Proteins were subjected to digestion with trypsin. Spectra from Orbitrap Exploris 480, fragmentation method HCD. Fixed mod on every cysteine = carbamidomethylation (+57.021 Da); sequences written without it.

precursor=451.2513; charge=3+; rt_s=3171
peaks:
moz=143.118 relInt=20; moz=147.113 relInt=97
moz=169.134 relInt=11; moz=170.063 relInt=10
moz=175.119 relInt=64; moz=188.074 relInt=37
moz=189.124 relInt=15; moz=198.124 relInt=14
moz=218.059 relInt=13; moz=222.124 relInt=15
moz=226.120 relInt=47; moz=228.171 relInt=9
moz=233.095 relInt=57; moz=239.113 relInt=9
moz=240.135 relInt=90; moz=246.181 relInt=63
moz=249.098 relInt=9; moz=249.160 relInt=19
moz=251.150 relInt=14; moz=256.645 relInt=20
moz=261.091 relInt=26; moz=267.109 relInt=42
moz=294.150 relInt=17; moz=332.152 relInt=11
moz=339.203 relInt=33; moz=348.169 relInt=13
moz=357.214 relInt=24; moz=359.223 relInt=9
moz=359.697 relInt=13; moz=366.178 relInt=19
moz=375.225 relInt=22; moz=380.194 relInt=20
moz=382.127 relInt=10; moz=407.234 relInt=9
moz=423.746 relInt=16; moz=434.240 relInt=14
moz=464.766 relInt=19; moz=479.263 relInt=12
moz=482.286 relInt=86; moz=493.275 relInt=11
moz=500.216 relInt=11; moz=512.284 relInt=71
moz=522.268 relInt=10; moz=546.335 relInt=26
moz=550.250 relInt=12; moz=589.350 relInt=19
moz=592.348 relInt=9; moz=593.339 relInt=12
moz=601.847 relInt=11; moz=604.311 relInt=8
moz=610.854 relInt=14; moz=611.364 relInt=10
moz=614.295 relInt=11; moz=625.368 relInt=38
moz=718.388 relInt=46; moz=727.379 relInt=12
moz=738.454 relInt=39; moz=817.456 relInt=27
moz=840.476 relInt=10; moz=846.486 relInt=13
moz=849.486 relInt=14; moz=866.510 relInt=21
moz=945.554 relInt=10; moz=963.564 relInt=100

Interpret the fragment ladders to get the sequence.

Neutral mass 1350.732 Da (precursor m/z 451.2513, 3+).

y series | from C-terminus | start H2O + H+ (19.018):
y1 147.113: +128.095 = K
y2 246.181: +99.068 = V
y3 375.225: +129.044 = E
y4 512.284: +137.059 = H
y5 625.368: +113.084 = L/I
y6 738.454: +113.086 = L/I
y7 866.510: +128.056 = Q
y8 963.564: +97.054 = P
Remaining mass between the last y ion and MH+: 388.18 = a stretch that the mass alone does not identify

b series, N-terminal residue first, counted from a proton (1.007):
b2 261.091: +260.084 = a mass that would fit E + M
b? 614.295: +353.204 = a stretch that the mass alone does not identify
b? 727.379: +113.084 = L/I

Joining the ladders at b 261.091 and y 963.564: 128.09 = K

So far the sequence reads [260.084 Da]KPQLLHEVK, with masses in place of the unread parts. I and L are not distinguished.

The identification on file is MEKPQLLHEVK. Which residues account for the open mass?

260.084 Da is ME, whose residues add up to 260.083.
Total: 1350.733 Da calculated, 1350.732 Da from the precursor.

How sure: 99%
Assignments:
147.113: y1
198.124: int(PQ-CO)
226.120: int(PQ)
228.171: y2-H2O
233.095: a2
239.113: int(HE-CO)
246.181: y2
249.098: int(HE-H2O)
251.150: int(LH)
256.645: y4++
261.091: b2
267.109: int(HE)
339.203: int(PQL)
348.169: int(HEV-H2O)
357.214: y3-H2O
366.178: int(HEV)
375.225: y3
380.194: int(LHE)
479.263: int(LHEV)
482.286: y8++
493.275: int(LLHE)
512.284: y4
546.335: y9++
589.350: int(PQLLH)
601.847: y10-H2O++
610.854: y10++
614.295: b5
625.368: y5
718.388: int(PQLLHE)
727.379: b6
738.454: y6
849.486: y7-NH3
866.510: y7
945.554: y8-H2O
963.564: y8